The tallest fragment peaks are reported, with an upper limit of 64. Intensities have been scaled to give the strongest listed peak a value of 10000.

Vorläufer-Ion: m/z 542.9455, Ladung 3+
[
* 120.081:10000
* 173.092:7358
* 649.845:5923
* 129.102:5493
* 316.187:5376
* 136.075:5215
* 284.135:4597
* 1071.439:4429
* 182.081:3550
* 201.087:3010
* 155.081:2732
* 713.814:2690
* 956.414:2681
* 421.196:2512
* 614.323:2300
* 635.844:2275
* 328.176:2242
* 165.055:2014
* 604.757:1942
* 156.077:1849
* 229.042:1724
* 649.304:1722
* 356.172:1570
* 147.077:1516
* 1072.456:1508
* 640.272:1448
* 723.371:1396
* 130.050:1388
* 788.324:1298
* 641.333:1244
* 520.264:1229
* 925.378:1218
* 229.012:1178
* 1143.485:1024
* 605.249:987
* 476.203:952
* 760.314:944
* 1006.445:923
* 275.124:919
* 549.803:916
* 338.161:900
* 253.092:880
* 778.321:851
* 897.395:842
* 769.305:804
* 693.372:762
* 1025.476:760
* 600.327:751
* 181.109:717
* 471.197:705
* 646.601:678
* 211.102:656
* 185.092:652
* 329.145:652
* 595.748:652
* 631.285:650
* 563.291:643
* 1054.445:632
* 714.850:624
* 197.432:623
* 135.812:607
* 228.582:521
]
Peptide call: KTKANNRVADEAFY, probability 90%
Modified residues: none
Formula: C71H111N21O23
Theoretical neutral mass: 1625.8162 Da
Intensity explained: 26%
Bond coverage: 4 of 13
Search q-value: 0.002
Source protein: Clathrin light chain A (CLTA, P09496)
Organism: Homo sapiens
Fragment assignments: 120.081 imm(F), 136.075 imm(Y), 182.081 y1+, 329.145 y2+, 549.803 b10++, 614.323 b11++, 641.333 b12-NH3++, 649.845 b12++, 723.371 b13++

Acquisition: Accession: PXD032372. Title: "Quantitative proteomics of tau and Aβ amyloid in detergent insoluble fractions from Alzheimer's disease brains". Organism: Homo sapiens. Sample conditions: material: frontal cortex; clinical group: Alzheimer's disease. Cleavage enzyme: Lys-N. Note that the data were acquired on Orbitrap Eclipse with HCD fragmentation.